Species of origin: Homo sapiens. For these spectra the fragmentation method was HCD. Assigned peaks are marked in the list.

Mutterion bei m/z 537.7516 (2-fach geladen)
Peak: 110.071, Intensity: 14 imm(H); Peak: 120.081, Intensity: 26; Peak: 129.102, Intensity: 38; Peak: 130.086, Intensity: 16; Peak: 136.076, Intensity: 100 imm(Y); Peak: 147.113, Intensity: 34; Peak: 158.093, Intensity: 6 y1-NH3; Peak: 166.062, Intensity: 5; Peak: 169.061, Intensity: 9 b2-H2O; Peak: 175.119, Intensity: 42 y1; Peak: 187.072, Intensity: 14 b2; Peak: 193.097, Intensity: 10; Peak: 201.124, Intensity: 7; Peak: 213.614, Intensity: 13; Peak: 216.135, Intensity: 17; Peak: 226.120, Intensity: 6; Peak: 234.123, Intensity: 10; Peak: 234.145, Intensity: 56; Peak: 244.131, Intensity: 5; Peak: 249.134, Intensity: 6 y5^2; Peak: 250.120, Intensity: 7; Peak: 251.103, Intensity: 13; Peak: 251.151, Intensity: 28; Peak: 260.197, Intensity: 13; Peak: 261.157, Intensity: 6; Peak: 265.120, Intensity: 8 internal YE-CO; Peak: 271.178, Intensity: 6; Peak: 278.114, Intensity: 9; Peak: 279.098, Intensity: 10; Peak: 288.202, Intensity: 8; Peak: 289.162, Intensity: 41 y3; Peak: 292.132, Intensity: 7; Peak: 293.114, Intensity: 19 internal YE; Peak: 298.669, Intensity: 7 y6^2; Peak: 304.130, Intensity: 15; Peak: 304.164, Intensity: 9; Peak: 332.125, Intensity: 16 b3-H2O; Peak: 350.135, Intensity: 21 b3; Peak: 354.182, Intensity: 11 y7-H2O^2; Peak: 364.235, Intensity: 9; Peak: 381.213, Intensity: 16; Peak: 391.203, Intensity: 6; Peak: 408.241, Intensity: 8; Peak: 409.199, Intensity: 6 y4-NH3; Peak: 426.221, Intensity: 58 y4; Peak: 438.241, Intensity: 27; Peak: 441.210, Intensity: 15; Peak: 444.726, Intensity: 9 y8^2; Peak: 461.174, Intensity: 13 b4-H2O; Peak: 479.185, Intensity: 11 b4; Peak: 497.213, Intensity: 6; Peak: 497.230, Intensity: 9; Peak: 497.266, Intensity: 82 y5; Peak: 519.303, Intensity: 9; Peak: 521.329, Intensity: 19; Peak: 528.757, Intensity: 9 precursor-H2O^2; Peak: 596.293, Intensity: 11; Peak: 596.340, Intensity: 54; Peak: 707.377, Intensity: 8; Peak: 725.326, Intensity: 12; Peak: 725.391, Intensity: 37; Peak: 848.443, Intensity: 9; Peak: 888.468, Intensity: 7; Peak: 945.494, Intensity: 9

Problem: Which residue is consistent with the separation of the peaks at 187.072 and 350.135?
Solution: The gap is 163.063, which matches tyrosine (Y), residue mass 163.063.

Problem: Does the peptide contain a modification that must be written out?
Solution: No, there is none to report.

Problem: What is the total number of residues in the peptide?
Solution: 10 residues in total.

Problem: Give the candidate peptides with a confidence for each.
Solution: EGYEVAHGGR [99%]

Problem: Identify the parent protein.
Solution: Serine/threonine-protein phosphatase 5 (PPP5C, P53041), residues 432 to 441.

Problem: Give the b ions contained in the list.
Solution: b2, b3 and b4.

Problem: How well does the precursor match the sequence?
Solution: The m/z calculates to 537.7518, so the error is -0.3 ppm.